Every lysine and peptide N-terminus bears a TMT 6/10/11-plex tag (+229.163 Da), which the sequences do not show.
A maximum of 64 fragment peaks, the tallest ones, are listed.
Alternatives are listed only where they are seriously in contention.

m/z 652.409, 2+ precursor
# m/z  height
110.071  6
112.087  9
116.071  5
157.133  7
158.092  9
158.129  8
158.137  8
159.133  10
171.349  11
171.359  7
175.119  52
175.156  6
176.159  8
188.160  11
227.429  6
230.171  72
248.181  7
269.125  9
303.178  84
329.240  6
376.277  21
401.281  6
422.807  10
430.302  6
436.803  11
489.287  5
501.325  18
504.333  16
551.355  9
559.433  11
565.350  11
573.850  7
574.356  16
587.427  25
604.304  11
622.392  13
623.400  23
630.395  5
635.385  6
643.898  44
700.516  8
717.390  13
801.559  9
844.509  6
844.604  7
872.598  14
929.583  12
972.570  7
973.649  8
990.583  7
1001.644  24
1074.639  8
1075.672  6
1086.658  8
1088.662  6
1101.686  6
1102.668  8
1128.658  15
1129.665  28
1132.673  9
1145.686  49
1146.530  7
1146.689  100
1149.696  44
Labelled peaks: y1 +R at 175.119, y2 +Q at 303.178, y5 +TAE at 604.304, y6 +L at 717.390, b1 +K at 587.427, b2 +L at 700.516, b3 +T at 801.559, b4 +A at 872.598, b4 2+ at 436.803, b5 +E at 1001.644, b5 2+ at 501.325, b6 2+ +Q at 565.350, y1-NH3 at 158.092, a1 at 559.433, a4 at 844.604, a5 at 973.649, precursor-NH3 2+ at 643.898, Imm-R-NH3 at 112.087, tag ion at 230.171
Leading candidate: KLTAEQR [high, 98%]
Mods: only the fixed ones
Calculated mass: 1302.8025 Da
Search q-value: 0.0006
Species: Homo sapiens
Observed mass: 1302.803 Da

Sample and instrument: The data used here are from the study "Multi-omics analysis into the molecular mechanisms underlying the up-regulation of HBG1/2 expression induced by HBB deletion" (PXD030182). Sampled organism(s): Homo sapiens. The protease here was trypsin. Tandem mass spectra were obtained on LTQ Orbitrap by means of HCD fragmentation.